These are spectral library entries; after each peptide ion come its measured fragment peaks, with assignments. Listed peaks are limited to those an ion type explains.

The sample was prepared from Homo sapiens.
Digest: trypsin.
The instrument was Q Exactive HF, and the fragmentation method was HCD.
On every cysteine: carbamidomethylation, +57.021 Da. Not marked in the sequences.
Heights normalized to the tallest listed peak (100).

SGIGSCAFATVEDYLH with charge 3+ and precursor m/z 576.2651
120.0810 Th, 100 (F immonium)
133.0433 Th, 7 (C(cam) immonium)
136.0761 Th, 14 (Y immonium)
145.0608 Th, 10 (b(2))
156.0769 Th, 100 (y(1))
173.1284 Th, 25 (int. TV-CO)
183.1137 Th, 7 (int. TV-H2O)
201.1228 Th, 12 (int. TV)
229.1182 Th, 11 (int. VE)
232.0748 Th, 11 (int. CA)
245.0760 Th, 14 (int. ED)
269.1606 Th, 39 (y(2))
287.0789 Th, 11 (int. GSC-H2O)
305.0908 Th, 12 (int. GSC)
315.1674 Th, 10 (b(4))
319.1101 Th, 7 (int. SCA)
344.1443 Th, 7 (int. VED)
432.2250 Th, 15 (y(3))
547.2551 Th, 10 (y(4))
615.2556 Th, 10 (b(7)-H2O)
633.2747 Th, 13 (b(7))
658.2829 Th, 24 (y(5)-H2O)
676.2991 Th, 50 (y(5))
775.3638 Th, 26 (y(6))
947.4457 Th, 9 (y(8))
Est. probability: 99%